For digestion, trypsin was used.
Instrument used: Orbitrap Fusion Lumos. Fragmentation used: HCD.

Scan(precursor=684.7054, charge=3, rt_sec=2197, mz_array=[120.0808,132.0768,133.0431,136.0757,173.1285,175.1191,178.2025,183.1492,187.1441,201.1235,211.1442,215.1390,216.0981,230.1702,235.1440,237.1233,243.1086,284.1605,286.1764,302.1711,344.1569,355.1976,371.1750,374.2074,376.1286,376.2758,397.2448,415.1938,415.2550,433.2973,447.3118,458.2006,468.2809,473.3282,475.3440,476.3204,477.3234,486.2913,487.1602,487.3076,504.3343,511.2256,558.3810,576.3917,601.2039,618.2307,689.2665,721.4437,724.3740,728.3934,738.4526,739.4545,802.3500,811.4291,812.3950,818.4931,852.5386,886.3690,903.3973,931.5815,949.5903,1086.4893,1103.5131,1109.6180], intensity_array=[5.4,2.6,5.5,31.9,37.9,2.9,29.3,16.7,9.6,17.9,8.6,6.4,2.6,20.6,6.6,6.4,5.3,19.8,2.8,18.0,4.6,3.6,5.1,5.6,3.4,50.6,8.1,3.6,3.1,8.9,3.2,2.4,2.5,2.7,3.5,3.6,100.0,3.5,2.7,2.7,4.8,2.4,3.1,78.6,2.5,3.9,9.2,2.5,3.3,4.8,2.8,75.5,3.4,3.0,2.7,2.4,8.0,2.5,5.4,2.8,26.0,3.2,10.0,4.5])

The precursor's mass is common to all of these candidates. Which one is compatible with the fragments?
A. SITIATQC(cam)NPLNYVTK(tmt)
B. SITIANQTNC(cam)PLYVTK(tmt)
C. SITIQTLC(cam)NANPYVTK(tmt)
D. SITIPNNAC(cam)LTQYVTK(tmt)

Result: B, SITIANQTNC(cam)PLYVTK(tmt).

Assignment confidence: 99%
Peaks accounted for:
mz,ion
133.04,imm. C(cam)
136.08,imm. Y
173.13,a2
183.15,internal-PL-CO
187.14,internal-IT-CO
201.12,b2
211.14,internal-PL
215.14,internal-IT
216.10,internal-TN
230.17,cleaved tag
243.11,internal-NQ
284.16,b3-H2O
286.18,internal-TIA
302.17,b3
344.16,internal-NQT
371.18,internal-C(cam)PL
374.21,internal-PLY
376.13,internal-TNC(cam)
376.28,y1
397.24,b4-H2O
415.19,internal-ANQT
415.26,b4
458.20,internal-NQTN
468.28,b5-H2O
477.32,y2
486.29,b5
558.38,y3-H2O
576.39,y3
721.44,y4-H2O
728.39,b7
739.45,y4
811.43,b8-H2O
852.54,y5
931.58,y6-H2O
949.59,y6
1086.49,b10-NH3
1103.51,b10
1109.62,y7